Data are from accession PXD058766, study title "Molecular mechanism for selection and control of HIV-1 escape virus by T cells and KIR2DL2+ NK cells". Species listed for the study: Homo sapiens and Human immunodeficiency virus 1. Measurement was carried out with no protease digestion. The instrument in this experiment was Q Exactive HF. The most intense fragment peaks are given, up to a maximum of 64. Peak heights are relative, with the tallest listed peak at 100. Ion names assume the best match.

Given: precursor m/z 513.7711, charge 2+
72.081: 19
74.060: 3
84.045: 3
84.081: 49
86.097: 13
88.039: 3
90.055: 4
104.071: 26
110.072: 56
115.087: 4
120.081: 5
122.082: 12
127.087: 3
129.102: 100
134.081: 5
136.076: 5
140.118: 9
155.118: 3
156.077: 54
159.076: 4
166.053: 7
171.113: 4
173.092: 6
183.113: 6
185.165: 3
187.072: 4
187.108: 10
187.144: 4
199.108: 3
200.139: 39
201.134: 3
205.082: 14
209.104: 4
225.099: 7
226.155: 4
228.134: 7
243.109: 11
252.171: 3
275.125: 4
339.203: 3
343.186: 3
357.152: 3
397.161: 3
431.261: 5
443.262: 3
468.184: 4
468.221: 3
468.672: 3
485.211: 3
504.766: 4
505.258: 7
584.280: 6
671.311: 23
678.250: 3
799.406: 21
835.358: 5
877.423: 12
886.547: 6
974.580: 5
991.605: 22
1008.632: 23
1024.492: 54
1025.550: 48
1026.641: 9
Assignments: 156.08 [y1], 243.11 [y2], 357.15 [y3], 485.21 [y4], 584.28 [y5], 671.31 [y6], 799.41 [y7], 228.13 [b2], 443.26 [b4], 225.10 [y2-18], 468.18 [y4-17], 339.20 [b3-17], 200.14 [a2], 504.77 [parent-18(2+)], 505.26 [parent-17(2+)], 72.08 [imm. V], 84.05 [imm. Q-17], 84.08 [imm. K-17], 86.10 [imm. L/I], 110.07 [imm. H]
Best candidate: NLKSVQNSH (0.99)
Error: +2.2 ppm; Bond coverage: 7 of 8; Source protein: Dual specificity protein kinase TTK (TTK, P33981); Residues: 326-334; Residues whose order the peaks leave open: N1-L2